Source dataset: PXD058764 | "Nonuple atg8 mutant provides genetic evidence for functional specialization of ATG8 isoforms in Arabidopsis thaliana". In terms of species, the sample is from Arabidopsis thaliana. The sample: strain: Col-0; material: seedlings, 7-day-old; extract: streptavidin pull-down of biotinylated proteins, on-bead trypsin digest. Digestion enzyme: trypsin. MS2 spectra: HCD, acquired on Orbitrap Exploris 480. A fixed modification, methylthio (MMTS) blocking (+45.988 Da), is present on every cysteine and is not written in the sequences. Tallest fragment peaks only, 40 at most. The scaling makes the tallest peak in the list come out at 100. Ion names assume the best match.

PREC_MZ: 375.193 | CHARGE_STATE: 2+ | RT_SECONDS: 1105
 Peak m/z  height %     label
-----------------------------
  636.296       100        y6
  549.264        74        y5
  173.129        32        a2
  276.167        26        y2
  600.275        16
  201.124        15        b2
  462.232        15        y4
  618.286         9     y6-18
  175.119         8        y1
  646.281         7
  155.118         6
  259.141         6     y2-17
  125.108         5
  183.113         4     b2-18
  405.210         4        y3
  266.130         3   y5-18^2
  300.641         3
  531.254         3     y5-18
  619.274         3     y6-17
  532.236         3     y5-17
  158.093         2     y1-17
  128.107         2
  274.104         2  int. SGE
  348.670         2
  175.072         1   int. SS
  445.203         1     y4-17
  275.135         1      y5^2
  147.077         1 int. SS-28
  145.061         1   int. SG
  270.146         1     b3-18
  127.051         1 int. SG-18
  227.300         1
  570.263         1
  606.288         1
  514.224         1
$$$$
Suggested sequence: LSSGETR [very high, 99%]
PTMs: none
Bond coverage: 6 of 6
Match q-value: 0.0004
Protein's organism: Arabidopsis thaliana
Measured neutral mass: 748.371 Da